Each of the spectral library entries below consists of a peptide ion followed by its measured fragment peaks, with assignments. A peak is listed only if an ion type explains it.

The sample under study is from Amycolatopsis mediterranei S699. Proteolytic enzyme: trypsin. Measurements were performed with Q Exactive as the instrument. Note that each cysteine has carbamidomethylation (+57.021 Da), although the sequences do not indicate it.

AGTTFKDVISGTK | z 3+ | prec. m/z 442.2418
101.071 14 a2+
120.081 25 F immonium
129.066 17 b2+
129.102 63 y1-H2O+
130.086 20 y1-NH3+
131.081 4 int. GT-CO
141.066 2 int. GT-H2O
147.113 34 y1+
159.077 7 int. GT
173.129 2 int. IS-CO
175.108 4 int. TT-CO
183.113 19 int. IS-H2O
185.091 6 int. TT-H2O
201.123 4 int. IS
203.102 6 int. TT
230.113 2 b3+
230.150 7 y2-H2O+
246.108 2 int. SGT
248.160 12 y2+
276.171 8 int. FK
287.171 2 y3-H2O+
305.181 23 y3+
313.151 4 b4-H2O+
374.202 12 y4-H2O+
391.196 2 int. FKD
392.213 100 y4+
424.246 8 y8++
492.247 4 int. TFKD
497.780 12 y9++
505.298 37 y5+
539.298 6 y10-H2O++
548.305 17 y10++
598.829 11 y11++
604.364 14 y6+
606.325 2 b6+
618.333 20 y12-H2O++
627.339 26 y12++
703.345 11 b7-H2O+
719.393 37 y7+
721.349 16 b7+
792.420 3 a8+
802.406 14 b8-H2O+
820.419 17 b8+
847.486 23 y8+
994.557 11 y9+
1095.606 2 y10+
Probability correct: 0.99

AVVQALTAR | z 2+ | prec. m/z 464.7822
72.081 100 V immonium
74.061 3 T immonium
84.045 7 Q-NH3 immonium
86.097 42 L/I immonium
101.071 5 Q immonium
112.087 1 R-NH3 immonium
143.118 53 a2+
155.081 4 int. TA-H2O
157.133 4 int. AL-CO
158.093 3 y1-NH3+
171.112 46 b2+
171.148 6 int. VV-CO
173.092 2 int. TA
175.119 16 y1+
185.129 1 int. AL
199.145 2 int. VV
200.103 1 int. QA
228.134 19 int. VQ
229.131 3 y2-NH3+
246.156 7 y2+
270.181 5 b3+
299.171 6 int. VQA
321.189 10 y6-H2O++
329.189 3 y3-H2O+
347.203 11 y3+
379.730 1 y7++
460.288 19 y4+
469.281 1 b5+
531.324 59 y5+
641.369 3 y6-H2O+
642.357 12 y6-NH3+
659.383 44 y6+
758.451 38 y7+
Probability correct: 0.99

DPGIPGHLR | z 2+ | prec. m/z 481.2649
70.066 23 P immonium
86.097 35 L/I immonium
88.039 5 a1+
110.071 8 H immonium
127.086 2 int. PG-CO
143.117 7 int. GI-CO
155.081 10 int. PG
171.112 2 int. GI
175.119 15 y1+
185.092 9 a2+
213.086 20 b2+
252.097 8 b3-H2O+
268.165 5 int. PGI
270.108 60 b3+
290.173 7 y5++
292.139 2 int. PGH
355.196 15 a4+
383.192 6 b4+
562.308 6 y5-NH3+
579.335 100 y5+
692.418 2 y6+
749.436 7 y7+
Probability correct: 0.99

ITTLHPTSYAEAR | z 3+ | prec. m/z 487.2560
102.055 2 E immonium
110.071 81 H immonium
136.076 8 Y immonium
158.092 3 y1-NH3+
171.113 4 int. PT-CO
175.119 16 y1+
185.092 4 int. TT-H2O
187.144 30 a2+
197.128 3 b2-H2O+
199.107 3 int. PT
203.103 4 int. TT
215.139 12 b2+
223.155 6 int. LH-CO
235.119 12 int. HP
246.156 26 y2+
251.149 10 int. LH
298.175 5 b3-H2O+
334.186 6 int. TLH-H2O
352.198 20 int. TLH
375.199 3 y3+
417.224 4 b8-H2O++
446.234 5 y4+
447.718 6 y8++
453.245 13 int. TTLH
507.243 9 y9-H2O++
507.745 11 y9-H2O++ isotope
516.247 12 y9++
516.750 15 y9++ isotope
609.299 5 y5+
623.316 2 y11++
665.331 3 y12-NH3++
673.836 5 y12++
696.327 10 y6+
797.377 9 y7+
876.418 6 y8-H2O+
877.415 6 y8-H2O+ isotope
894.430 100 y8+
1031.484 5 y9+
Probability correct: 0.99

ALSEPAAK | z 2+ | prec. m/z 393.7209
60.045 3 S immonium
70.066 15 P immonium
84.045 4 E-H2O immonium
84.081 9 K-NH3 immonium
86.097 100 L/I immonium
102.056 3 E immonium
129.102 13 y1-H2O+
130.086 3 y1-NH3+
141.102 1 int. PA-CO
147.113 6 y1+
157.133 98 a2+
169.097 7 int. PA
185.128 23 b2+
189.087 3 int. SE-CO
199.072 1 int. SE-H2O
200.139 3 y2-H2O+
201.123 3 y2-NH3+
217.081 5 int. SE
218.149 13 y2+
240.134 12 int. PAA
258.146 2 y5++
289.188 4 y3+
314.133 2 int. SEP
330.166 3 int. LSE
368.229 4 y4-H2O+
385.172 3 int. SEPA
386.238 61 y4+
497.270 3 y5-H2O+
515.280 3 y5+
584.302 1 y6-H2O+
602.313 46 y6+
Probability correct: 0.99